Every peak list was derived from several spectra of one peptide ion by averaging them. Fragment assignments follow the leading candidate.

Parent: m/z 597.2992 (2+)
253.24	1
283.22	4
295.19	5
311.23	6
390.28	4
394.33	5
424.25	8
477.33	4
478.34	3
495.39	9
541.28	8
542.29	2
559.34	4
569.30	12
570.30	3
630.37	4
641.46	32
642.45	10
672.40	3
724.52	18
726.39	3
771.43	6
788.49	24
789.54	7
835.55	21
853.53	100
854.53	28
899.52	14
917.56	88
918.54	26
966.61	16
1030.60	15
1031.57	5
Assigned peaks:
641.46,y5
788.49,y6 +M[Oxidation]
917.56,y7 +E
1030.60,y8 +I
477.33,y4-NH3
771.43,y6-NH3
899.52,y7-H2O
672.40,a5
642.45,y5 M+1
789.54,y6 M+1
918.54,y7 M+1
1031.57,y8 M+1
Matches: {"YIEM[Oxidation]FYALK": "99%"}
Formula: C58H84N10O15S
Share of listed intensity explained: 47%
Bonds covered: 4 of 8
Protein's organism: Zea mays
Order not shown by the fragments: F5-K9

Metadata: Source species: Zea mays. For these spectra the fragmentation method was HCD. The fragment scans are low resolution (about ±0.5 m/z).